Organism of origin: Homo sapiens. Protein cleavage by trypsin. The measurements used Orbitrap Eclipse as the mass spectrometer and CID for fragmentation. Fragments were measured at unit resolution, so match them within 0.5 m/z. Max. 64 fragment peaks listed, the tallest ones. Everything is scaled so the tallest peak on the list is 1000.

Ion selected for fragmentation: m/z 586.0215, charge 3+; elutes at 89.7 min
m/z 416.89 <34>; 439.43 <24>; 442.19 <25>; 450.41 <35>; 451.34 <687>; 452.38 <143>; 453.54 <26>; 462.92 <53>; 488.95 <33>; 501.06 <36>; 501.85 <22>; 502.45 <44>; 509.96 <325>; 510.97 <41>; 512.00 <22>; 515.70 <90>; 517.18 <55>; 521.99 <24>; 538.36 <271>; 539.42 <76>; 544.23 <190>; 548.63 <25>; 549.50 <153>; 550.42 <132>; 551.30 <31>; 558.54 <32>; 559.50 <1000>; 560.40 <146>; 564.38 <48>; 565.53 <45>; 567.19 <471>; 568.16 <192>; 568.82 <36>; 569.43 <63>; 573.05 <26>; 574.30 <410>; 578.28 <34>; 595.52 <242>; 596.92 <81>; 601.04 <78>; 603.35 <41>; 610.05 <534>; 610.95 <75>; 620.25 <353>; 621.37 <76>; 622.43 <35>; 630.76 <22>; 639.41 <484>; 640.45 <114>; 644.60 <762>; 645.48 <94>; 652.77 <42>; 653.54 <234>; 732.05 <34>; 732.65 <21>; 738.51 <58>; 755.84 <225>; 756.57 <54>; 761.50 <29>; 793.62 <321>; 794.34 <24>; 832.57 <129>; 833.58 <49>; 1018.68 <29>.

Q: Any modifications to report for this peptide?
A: Yes. To report: a TMTpro tag on the N-terminus and a TMTpro tag on K10.

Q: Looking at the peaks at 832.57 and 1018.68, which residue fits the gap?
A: Delta = 186.11; match: tryptophan (W) (residue mass 186.08).

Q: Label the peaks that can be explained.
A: 451.34 y1; 538.36 y2; 639.41 y3; 738.51 y4; 462.92 y5²⁺; 761.50 b4; 832.57 b5; 1018.68 b6; 509.96 b6²⁺; 559.50 b7²⁺; 610.05 b8²⁺; 653.54 b9²⁺; 644.60 b9-H2O²⁺; 620.25 a3; 452.38 y1 13C; 539.42 y2 13C; 640.45 y3 13C; 833.58 b5 13C

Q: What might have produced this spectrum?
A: [TMTpro]-ETLLAWVTSK[TMTpro] (very strong)

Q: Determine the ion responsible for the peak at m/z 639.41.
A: The ion y3 accounts for m/z 639.41: the last 3 residues (TSK), charge 1+.

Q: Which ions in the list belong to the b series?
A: b4, b5, b6, b7, b8 and b9.

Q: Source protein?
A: Vacuolar fusion protein MON1 homolog B (MON1B, Q7L1V2), residues 476 to 485.

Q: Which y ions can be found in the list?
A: y1, y2, y3, y4 and y5.